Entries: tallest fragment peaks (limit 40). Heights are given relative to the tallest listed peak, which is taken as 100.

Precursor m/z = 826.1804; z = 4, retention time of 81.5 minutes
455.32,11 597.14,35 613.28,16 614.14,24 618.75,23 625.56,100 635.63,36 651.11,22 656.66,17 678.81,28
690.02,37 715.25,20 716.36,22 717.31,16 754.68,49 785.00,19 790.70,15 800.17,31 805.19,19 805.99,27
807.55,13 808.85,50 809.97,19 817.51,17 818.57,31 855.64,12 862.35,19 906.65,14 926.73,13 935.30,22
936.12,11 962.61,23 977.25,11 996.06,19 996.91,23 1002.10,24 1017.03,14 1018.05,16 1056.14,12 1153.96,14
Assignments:
- 625.56: y10^2+
- 690.02: y11^2+
- 754.68: y12^2+
- 818.57: y13^2+
- 935.30: y15^2+
- 1017.03: y16^2+
- 614.14: b4
- 715.25: b5
- 962.61: b16^2+
- 1153.96: b20^2+
- 1018.05: b17-H2O^2+
Rank 1: [TMT6plex]-LGTITPDGADVYSFQEEGPVSDPHLAK[TMT6plex]
Confidence in the match: probable
Mods: a TMT 6/10/11-plex tag on the N-terminus and a TMT 6/10/11-plex tag on K27
Molecular formula: C142[13C]8H231N33[15N]2O48
Intensity explained: 37%
Cleavages seen: 9 of 26
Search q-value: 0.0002
Taxon: Mus musculus
Observed mass: 3300.692 Da
Order not shown by the fragments: L1-I4, P6-V11, S13-F14, G18-V20, S21-K27

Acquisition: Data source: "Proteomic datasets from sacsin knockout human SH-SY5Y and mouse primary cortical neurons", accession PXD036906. The sample was prepared from Mus musculus. Protease: trypsin. Method used for fragmentation: CID. Fragment m/z values are accurate only to about 0.5.